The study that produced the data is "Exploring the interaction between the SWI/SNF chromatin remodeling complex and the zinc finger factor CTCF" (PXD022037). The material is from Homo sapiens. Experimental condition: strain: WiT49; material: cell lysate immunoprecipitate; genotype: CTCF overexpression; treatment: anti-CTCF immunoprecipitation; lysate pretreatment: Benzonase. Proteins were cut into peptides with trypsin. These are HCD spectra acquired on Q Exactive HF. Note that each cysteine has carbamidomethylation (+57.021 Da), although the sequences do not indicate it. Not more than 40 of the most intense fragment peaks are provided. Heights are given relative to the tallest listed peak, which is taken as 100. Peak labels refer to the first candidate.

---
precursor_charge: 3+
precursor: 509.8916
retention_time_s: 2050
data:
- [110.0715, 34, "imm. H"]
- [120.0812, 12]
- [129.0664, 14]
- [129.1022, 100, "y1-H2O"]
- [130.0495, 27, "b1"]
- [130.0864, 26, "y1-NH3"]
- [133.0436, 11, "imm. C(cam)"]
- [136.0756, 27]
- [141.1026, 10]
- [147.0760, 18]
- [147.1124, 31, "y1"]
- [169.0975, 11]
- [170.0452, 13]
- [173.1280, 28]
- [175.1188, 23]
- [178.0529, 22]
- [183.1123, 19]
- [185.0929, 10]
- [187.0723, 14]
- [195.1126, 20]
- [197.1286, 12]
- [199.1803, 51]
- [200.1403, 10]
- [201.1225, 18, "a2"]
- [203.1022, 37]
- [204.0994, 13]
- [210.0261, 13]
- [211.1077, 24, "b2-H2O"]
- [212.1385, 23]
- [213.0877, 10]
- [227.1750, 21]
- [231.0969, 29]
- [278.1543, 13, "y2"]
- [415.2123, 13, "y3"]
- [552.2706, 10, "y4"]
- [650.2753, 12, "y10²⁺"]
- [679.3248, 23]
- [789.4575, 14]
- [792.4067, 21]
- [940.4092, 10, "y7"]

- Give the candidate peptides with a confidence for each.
  - [+42.0106]-SVTEEDLCHHMK (very strong)